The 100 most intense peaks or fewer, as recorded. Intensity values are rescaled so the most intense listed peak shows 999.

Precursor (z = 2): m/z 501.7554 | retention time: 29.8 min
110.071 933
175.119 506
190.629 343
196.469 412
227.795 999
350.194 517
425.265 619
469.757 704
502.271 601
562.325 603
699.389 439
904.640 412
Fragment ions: 175.119 y1, 425.265 y3, 562.325 y4, 699.389 y5, 350.194 y5^2+, 469.757 parent-64^2+, 110.071 immonium H
Hits:
  M[Oxidation]GVHHLHR - very high
PTMs: oxidation on M1
Formula: C42H67N17O10S
Calculated mass: 1001.4978 Da
Error: -1.5 ppm
Neutral mass: 1001.496 Da
Order not fixed by the main ion series: M1-V3, L6-H7

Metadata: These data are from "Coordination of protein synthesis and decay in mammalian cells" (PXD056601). Taxonomy: Mus musculus. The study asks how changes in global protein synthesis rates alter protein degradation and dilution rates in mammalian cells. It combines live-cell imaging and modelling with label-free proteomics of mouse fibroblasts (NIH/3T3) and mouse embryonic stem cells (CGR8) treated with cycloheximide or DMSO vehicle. The proteins underwent trypsin digestion. Spectra were acquired by HCD fragmentation; the instrument was Orbitrap Exploris 480.